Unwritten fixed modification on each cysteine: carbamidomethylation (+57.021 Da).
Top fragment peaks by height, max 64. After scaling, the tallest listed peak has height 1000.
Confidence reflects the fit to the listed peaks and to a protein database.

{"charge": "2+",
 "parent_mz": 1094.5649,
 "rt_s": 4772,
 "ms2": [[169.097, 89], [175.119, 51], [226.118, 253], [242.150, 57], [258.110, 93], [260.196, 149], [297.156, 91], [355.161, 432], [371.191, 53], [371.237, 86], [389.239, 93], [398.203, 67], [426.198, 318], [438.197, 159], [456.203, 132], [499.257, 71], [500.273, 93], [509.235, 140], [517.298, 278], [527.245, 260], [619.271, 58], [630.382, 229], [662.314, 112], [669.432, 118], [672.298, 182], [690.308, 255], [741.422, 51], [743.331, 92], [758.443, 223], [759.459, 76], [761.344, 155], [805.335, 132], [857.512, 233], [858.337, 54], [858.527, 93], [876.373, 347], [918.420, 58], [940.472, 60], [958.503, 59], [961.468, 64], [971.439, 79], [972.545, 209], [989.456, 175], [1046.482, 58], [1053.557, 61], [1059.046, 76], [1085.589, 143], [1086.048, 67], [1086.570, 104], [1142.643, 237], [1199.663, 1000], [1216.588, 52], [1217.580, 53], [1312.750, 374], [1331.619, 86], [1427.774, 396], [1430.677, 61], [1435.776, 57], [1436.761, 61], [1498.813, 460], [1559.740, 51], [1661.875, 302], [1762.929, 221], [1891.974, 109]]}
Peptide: APQETYADIGGLDVQIQEIK, 99%
Molecular formula: C96H154N24O34 | Theoretical neutral mass: 2187.1059 Da | Mass error: +4.3 ppm | Explained intensity: 83% | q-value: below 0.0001 | Organism: Nasonia vitripennis | Measured neutral mass: 2187.115 Da | Order taken from the database: G11-L12, I19-K20
Fragment assignments:
b2+ 169.097
internal-PQ 226.118
internal-QI 242.150
internal-QE 258.110
y2+ 260.196
b3+ 297.156
internal-PQE 355.161
internal-IQE 371.191
y3+ 389.239
a4+ 398.203
b4+ 426.198
y4-NH3+ 500.273
b5-H2O+ 509.235
y4+ 517.298
b5+ 527.245
internal-PQETY 619.271
y5+ 630.382
a6+ 662.314
b6-H2O+ 672.298
b6+ 690.308
y6-NH3+ 741.422
b7-H2O+ 743.331
y6+ 758.443
b7+ 761.344
y7+ 857.512
b8+ 876.373
a9+ 961.468
b9-H2O+ 971.439
y8+ 972.545
b9+ 989.456
b10+ 1046.482
y19++ 1059.046
prec-NH3++ 1086.048
y10+ 1142.643
y11+ 1199.663
b12+ 1216.588
y12+ 1312.750
b13+ 1331.619
y13+ 1427.774
b14+ 1430.677
y14+ 1498.813
y15+ 1661.875
y16+ 1762.929
y17+ 1891.974

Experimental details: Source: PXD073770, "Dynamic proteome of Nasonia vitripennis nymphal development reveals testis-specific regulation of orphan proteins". Taxonomy: Nasonia vitripennis. Protein cleavage by trypsin. Instrument = Q Exactive HF.